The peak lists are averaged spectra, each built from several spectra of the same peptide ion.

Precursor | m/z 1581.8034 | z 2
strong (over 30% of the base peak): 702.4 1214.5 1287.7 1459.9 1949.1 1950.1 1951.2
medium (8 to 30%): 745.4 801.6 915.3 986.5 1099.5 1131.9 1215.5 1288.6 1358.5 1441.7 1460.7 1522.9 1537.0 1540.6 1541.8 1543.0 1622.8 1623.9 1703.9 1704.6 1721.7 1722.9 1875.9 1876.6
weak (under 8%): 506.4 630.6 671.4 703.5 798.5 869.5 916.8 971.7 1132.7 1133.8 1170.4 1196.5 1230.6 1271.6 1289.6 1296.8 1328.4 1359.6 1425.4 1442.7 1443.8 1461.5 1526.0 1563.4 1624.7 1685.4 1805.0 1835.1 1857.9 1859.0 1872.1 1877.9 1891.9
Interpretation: IMKGEADAVALDGGLVYTAGVC[Carbamidomethyl]GLVPVMAER (confidence 99%)
Modified residues: carbamidomethylation on C22
Formula: C137H228N36O43S3
Bond coverage: 17 of 30
From protein: Ovotransferrin (P02789)
Residues: 403-433
Taxon: Gallus gallus
Residues the ladder does not order: I1-D7, A8-V9, V21-C22, G23-L24, P26-V27, M28-R31
Ions assigned: y4 (506.4); y6 (702.4); y6 isotope (703.5); b7 (745.4); b8-H2O (798.5); y7 (801.6); b9 (915.3); y9 (971.7); b10 (986.5); b11 (1099.5); b12-H2O (1196.5); b12 (1214.5); b12 isotope (1215.5); y11 (1230.6); b13 (1271.6); y12 (1287.7); y12 isotope (1288.6); y13 (1358.5); y13 isotope (1359.6); b15 (1441.7); y14 or y29++ (1459.9); b16-H2O (1522.9); b16 (1540.6); y15 (1622.8); y15 isotope (1623.9); b17 (1703.9); y16 (1721.7); b18 (1805.0); y17 (1835.1); b19-H2O (1857.9); b19-NH3 (1859.0); b19 (1875.9); y18 (1891.9); y19 (1949.1); y19 isotope (1950.1)

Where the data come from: Source organism: Gallus gallus. Precursors were fragmented using CID. The fragment scans are low resolution (about ±0.5 m/z).